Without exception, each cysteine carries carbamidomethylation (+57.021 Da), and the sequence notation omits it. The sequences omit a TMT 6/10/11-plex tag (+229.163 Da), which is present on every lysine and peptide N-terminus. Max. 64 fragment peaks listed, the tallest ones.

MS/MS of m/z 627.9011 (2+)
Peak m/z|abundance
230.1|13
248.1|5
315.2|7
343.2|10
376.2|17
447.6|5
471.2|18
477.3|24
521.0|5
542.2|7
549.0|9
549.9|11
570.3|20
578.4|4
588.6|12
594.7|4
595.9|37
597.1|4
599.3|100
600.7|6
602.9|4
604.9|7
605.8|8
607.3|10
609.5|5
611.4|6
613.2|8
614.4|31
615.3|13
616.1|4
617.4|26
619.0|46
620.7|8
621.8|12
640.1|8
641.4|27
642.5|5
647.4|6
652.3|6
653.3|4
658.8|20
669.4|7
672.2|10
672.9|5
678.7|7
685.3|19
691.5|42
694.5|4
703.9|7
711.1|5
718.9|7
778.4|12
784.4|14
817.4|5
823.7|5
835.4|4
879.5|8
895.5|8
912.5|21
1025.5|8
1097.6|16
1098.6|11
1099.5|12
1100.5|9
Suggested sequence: LQVAHTK
Certainty: near certain
Modifications: only the fixed ones | Formula: C51[13C]8H101N13[15N]2O14 | Monoisotopic mass: 1253.7862 Da | Precursor error: +1.2 ppm | Intensity explained: 36% | Bond coverage: 6 of 6 | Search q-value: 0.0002 | Species: Homo sapiens | Neutral mass: 1253.788 Da
Matched peaks: {"376.2": "y1", "477.3": "y2", "614.4": "y3", "685.3": "y4", "784.4": "y5", "912.5": "y6", "343.2": "b1", "471.2": "b2", "570.3": "b3", "641.4": "b4", "778.4": "b5", "879.5": "b6", "895.5": "y6-NH3", "315.2": "a1", "619.0": "p-H2O^2+", "615.3": "y3 13C", "642.5": "b4 13C"}

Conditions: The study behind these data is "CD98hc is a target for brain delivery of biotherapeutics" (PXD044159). The origin of the sample is Homo sapiens. Protein digestion was performed with trypsin. Fragmentation by CID; spectra measured on Orbitrap Fusion. The fragment scans are low resolution (about ±0.5 m/z).